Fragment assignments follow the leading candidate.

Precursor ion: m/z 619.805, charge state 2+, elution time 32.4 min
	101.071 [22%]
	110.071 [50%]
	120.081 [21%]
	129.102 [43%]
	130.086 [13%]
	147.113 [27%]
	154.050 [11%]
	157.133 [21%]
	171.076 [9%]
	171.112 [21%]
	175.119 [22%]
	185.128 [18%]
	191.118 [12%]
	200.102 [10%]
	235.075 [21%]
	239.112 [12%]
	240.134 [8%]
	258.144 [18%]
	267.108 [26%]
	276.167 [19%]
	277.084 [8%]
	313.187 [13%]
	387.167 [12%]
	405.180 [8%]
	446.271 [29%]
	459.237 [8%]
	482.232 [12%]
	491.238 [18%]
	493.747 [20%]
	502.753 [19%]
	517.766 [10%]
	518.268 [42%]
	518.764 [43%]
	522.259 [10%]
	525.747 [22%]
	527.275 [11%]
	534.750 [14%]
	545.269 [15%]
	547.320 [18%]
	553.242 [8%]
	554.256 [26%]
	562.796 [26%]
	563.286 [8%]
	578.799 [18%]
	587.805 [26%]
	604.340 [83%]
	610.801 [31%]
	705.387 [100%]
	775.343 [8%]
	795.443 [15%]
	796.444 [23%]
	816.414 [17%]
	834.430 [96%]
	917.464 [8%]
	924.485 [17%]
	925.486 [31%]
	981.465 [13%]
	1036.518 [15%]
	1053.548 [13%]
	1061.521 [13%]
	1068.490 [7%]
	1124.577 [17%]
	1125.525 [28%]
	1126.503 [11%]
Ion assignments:
y1+ +R	175.119
y2+ +T	276.167
y4+ +GL	446.271
y5+ +T	547.320
y6+ +G	604.340
y7+ +T	705.387
y8+ +E	834.430
y9+ +M(ox)	981.465
y9++	491.238
y10+ +S	1068.490
y10++	534.750
y11+ +G	1125.525
b2+ +LG	171.112
b3+ +S	258.144
b4+ +M(ox)	405.180
y8-H2O+	816.414
y9-CH4SO+	917.464
y9-CH4SO++	459.237
y9-H2O++	482.232
y10-CH4SO++	502.753
y10-H2O++	525.747
y11-CH4SO+	1061.521
y11-H2O++	554.256
b3-H2O+	240.134
b4-H2O+	387.167
precursor-CH4SO++	587.805
precursor-H2O++	610.801
int SM(ox)	235.075
int M(ox)E	277.084
Interpretation: LGSM(ox)ETGTGLTR [0.99]
Mods: oxidation on M4
Elemental formula: C49H87N15O20S
Bond coverage: 10 of 11
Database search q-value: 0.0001
Species: Marchantia polymorpha
Precursor neutral mass: 1237.595 Da

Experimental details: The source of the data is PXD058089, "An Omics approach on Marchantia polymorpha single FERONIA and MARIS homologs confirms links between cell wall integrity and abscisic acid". The sample originates from Marchantia polymorpha. Conditions of this sample: run type: fraction series; material: thallus with rhizoids; pooled conditions: Tak-1, Tak-2, Mpfer-1, Mpmri-1; extract: strong cation exchange fractionation; fraction: SCX fraction 7. The digesting enzyme was trypsin. Measured on Q Exactive Plus (HCD).